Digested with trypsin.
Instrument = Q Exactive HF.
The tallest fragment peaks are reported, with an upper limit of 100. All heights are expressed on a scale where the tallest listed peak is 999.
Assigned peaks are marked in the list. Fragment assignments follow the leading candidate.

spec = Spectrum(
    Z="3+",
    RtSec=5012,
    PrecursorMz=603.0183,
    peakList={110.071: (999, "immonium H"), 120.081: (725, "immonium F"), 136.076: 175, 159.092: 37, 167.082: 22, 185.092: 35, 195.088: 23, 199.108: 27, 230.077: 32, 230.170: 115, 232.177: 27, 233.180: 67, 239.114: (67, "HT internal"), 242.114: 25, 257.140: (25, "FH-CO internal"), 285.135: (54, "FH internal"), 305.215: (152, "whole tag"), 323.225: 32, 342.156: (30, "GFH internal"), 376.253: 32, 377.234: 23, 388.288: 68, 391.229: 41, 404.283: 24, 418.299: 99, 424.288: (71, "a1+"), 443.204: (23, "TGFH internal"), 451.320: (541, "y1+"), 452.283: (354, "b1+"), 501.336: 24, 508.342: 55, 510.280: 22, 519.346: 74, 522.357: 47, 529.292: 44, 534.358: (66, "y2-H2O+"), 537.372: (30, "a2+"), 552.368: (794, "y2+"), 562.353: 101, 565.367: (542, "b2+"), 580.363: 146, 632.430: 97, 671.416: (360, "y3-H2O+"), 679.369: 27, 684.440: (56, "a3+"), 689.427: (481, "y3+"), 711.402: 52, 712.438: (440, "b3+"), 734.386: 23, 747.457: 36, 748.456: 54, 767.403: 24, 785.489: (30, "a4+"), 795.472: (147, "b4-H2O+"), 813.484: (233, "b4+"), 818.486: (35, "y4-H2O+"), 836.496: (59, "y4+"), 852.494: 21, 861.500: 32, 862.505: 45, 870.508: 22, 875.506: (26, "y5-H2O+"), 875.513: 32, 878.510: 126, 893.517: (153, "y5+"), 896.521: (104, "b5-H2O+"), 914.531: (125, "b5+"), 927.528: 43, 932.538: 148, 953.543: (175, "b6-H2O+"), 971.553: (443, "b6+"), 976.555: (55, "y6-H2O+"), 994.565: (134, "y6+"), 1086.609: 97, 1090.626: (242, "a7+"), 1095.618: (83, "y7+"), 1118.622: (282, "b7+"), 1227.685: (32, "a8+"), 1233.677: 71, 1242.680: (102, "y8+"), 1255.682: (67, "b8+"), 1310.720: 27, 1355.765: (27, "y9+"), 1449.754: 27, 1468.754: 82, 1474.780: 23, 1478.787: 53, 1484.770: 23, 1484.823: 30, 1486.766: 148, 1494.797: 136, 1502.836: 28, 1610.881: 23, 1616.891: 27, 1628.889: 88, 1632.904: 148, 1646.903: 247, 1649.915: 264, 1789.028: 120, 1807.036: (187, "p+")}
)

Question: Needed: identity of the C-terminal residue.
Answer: Lysine (K).

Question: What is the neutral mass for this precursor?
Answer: It comes to 1806.033 Da, via (m/z − 1.00728) × 3.

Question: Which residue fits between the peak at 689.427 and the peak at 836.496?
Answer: Between the peaks lies a gap of 147.069, matching phenylalanine (F), for which the residue mass is 147.068.

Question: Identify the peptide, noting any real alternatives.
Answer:
* [TMTpro]-FLFTTGFHTK[TMTpro]: 99%

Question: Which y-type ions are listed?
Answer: y1, y2, y3, y4, y5, y6, y7, y8 and y9.

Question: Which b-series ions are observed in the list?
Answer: b1, b2, b3, b4, b5, b6, b7 and b8.

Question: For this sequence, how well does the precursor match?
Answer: The calculated value is m/z 603.0181, and the resulting error is +0.3 ppm.

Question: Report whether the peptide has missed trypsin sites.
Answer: None were missed.